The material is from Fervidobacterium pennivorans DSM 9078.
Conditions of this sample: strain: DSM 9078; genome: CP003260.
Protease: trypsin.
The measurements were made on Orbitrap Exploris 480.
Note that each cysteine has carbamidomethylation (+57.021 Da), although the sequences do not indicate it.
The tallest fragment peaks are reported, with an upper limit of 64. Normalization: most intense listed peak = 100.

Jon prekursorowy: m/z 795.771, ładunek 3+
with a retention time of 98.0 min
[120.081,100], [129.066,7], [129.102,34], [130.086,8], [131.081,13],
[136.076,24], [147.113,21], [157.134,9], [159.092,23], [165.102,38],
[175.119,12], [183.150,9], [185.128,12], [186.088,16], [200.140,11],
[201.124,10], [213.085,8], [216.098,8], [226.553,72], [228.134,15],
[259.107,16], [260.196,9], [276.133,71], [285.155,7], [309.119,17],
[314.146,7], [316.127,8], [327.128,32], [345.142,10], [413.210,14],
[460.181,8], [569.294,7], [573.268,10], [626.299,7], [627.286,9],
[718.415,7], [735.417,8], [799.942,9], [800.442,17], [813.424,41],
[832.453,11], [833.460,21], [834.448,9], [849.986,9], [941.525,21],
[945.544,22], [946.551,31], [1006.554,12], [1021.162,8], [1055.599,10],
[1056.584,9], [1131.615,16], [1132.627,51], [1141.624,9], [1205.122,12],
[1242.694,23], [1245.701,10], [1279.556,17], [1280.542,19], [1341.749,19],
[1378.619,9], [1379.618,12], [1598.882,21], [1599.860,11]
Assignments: y1+ at 147.113 | y5+ at 569.294 | y5++ at 285.155 | y7+ at 813.424 | y8+ at 941.525 | y10+ at 1141.624 | y11+ at 1242.694 | y12+ at 1341.749 | y15+ at 1598.882 | y15++ at 799.942 | y20++ at 1055.599 | b2+ at 276.133 | y1-H2O+ at 129.102 | y1-NH3+ at 130.086 | y2-H2O+ at 200.140 | y2-NH3+ at 201.124 | b2-NH3+ at 259.107 | int. GQQ at 314.146 | int. QVGQ at 413.210 | Imm-F at 120.081
Best match: FQVGQQVSGIVTSIKPFGFFAK
Confidence: strong, 90%
Mods: none; Formula: C114H173N27O29; Explained intensity: 40%; Taxon: Fervidobacterium pennivorans; Observed mass: 2384.291 Da; Residues whose order the peaks leave open: F1-Q2, V3-V7, S8-I10, S13-I14, P16-F17, G18-A21